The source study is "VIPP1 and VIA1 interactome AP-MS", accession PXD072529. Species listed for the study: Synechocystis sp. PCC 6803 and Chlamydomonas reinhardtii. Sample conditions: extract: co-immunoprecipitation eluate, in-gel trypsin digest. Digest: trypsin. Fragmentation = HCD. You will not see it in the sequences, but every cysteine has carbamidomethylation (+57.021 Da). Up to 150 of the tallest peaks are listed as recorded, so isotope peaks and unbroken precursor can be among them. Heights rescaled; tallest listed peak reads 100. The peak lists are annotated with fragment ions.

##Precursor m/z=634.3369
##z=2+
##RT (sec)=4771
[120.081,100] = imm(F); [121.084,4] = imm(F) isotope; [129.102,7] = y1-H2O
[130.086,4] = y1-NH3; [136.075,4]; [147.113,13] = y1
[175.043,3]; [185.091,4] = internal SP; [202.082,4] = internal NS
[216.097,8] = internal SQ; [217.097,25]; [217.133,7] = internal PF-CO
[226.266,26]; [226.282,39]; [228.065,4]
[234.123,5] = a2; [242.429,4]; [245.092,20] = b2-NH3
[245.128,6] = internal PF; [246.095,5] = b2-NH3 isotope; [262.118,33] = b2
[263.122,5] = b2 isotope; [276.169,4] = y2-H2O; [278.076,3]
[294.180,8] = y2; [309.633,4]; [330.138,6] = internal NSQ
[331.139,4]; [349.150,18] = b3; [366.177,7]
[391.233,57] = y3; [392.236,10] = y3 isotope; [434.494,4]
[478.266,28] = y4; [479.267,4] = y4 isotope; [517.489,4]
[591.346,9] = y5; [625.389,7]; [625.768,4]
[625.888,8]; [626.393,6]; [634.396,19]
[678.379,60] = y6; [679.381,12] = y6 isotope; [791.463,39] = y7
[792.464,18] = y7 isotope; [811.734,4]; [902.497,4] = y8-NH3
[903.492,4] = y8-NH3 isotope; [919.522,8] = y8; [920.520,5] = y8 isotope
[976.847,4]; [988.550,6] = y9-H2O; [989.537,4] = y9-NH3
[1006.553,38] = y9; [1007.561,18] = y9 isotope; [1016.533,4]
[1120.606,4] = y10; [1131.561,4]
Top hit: FNSQISLSPFK
Probability correct: 0.99
Other possibilities: none close
Modifications: none; Elemental formula: C59H90N14O17; Calculated mass: 1266.6608 Da; Intensity explained: 76%; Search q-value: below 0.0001; Precursor neutral mass: 1266.659 Da; Residues the ladder does not order: none